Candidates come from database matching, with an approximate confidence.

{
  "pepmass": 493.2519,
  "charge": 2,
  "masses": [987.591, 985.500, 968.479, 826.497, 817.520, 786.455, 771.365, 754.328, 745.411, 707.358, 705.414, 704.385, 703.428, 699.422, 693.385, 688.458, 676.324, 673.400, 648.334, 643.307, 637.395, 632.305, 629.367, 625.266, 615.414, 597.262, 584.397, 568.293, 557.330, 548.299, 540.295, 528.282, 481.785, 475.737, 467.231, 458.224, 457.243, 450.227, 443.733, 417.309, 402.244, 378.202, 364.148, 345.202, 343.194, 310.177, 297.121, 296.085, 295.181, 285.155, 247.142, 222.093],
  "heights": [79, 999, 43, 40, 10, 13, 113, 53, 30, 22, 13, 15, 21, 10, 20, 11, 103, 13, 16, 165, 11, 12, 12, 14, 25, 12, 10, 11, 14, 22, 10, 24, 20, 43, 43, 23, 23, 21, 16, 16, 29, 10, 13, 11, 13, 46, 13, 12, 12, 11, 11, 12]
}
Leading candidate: K(+86.04)QDAFYK [0.90]
PTMs: hydroxyisobutyrylation on K1; Molecular formula: C46H68N10O14; Precursor error: -2.4 ppm; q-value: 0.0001; Source protein: MICOS complex subunit Mic19 (Chchd3, Q9CRB9); Protein positions: 136-142; Taxon: Mus musculus; Neutral mass: 984.489 Da; Order not shown by the fragments: Y6-K7
Ion assignments: 310.177 y2, 343.194 b2, 457.243 y3, 458.224 b3, 528.282 y4, 643.307 y5, 648.334 a5, 676.324 b5, 754.328 y6-NH3, 771.365 y6, 985.500 parent

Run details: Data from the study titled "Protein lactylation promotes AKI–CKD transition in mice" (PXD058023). This sample is of Mus musculus origin. Recorded for this sample: material: kidney. Peptides were generated by digestion with trypsin. Acquisition instrument: timsTOF Pro. Charge deconvolution was applied to those fragments whose charge was readable.